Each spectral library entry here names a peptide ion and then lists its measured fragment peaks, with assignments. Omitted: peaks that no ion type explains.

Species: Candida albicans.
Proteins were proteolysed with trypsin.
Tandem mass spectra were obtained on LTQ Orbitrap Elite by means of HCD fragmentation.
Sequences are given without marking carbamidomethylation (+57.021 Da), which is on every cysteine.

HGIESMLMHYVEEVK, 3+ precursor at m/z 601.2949
102.056	11	immonium E
104.054	19	immonium M
110.072	100	immonium H
129.103	38	y1-H2O
130.087	28	y1-NH3
136.077	38	immonium Y
143.119	25	int GI-CO
147.114	34	y1
171.114	15	int GI
195.089	16	b2
201.125	9	int VE-CO
217.083	6	int ES
229.120	9	int VE
246.183	12	y2
308.174	5	b3
358.166	5	int VEE
387.189	6	int GIES
437.218	4	b4
452.235	4	y7^2
518.743	13	b9^2
524.250	5	b5
637.279	5	b6-H2O
649.810	5	b11^2
655.289	8	b6
714.331	6	b12^2
766.402	9	y6
768.376	10	b7
778.855	5	b13^2
899.416	13	b8
903.463	7	y7
Estimated confidence: 0.99

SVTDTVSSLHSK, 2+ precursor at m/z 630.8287
110.072	15	immonium H
129.103	11	y1-H2O
130.087	5	y1-NH3
147.114	10	y1
159.114	100	a2
173.130	5	int VT-CO
187.109	36	b2
189.088	5	int TD-CO
201.124	4	int VT
217.083	13	int TD
225.101	4	int HS
234.146	8	y2
270.145	3	b3-H2O
288.157	5	b3
300.121	7	int TDT-H2O
318.131	7	int TDT
353.191	4	y3-H2O
371.205	19	y3
403.183	2	b4
425.216	4	int SSLH
484.290	5	y4
486.221	3	b5-H2O
537.774	3	y10^2
571.323	6	y5
658.356	28	y6
757.424	11	y7
840.464	2	y8-H2O
858.473	13	y8
973.501	10	y9
1056.539	4	y10-H2O
1074.550	21	y10
Estimated confidence: 0.99

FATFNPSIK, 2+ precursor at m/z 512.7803
120.082	100	immonium F
129.103	7	y1-H2O
130.087	7	y1-NH3
147.114	9	y1
167.083	2	int PS-H2O
173.093	1	int AT
185.093	3	int PS
191.119	20	a2
212.104	1	int NP
219.114	10	b2
221.130	5	int TF-CO
249.124	2	int TF
260.198	4	y2
262.120	3	int FN
302.152	2	b3-H2O
320.165	1	b3
347.231	2	y3
363.168	2	int TFN
426.273	2	y4-H2O
430.241	2	y8-H2O^2
444.284	16	y4
558.328	6	y5
705.398	4	y6
806.445	11	y7
859.475	1	y8-H2O
877.483	4	y8
Estimated confidence: 0.99

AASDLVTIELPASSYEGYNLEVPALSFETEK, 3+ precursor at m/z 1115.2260
102.056	11	immonium E
120.082	12	immonium F
129.103	14	y1-H2O
136.076	46	immonium Y
141.103	11	int PA-CO
147.114	8	y1
169.098	14	int PA
201.125	9	int VT
228.135	14	int NL
344.181	8	int TIE
345.142	12	b4
377.205	9	y3
458.223	15	b5
506.244	9	y4
511.272	10	y9^2
557.297	22	b6
635.272	11	int PASSYE
640.330	13	b7-H2O
653.319	13	y5
658.348	13	b7
740.351	23	y6
753.414	12	b8-H2O
853.430	8	y7
900.474	13	b9
1021.526	100	y9
1120.591	25	y10
1249.638	24	y11
Estimated confidence: 0.99

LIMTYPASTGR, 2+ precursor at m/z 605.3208
104.054	11	immonium M
136.076	29	immonium Y
169.098	4	int PA
175.120	7	y1
199.182	85	a2
205.101	5	int MT-CO
215.086	10	int MT-H2O
227.177	49	b2
233.097	9	int MT
245.134	4	int IM
294.660	9	y6^2
376.191	6	y7^2
420.227	4	y4
441.255	5	b4-H2O
491.260	7	y5
571.290	8	y6-NH3
588.314	100	y6
751.377	28	y7
852.427	43	y8
983.466	58	y9
Estimated confidence: 0.99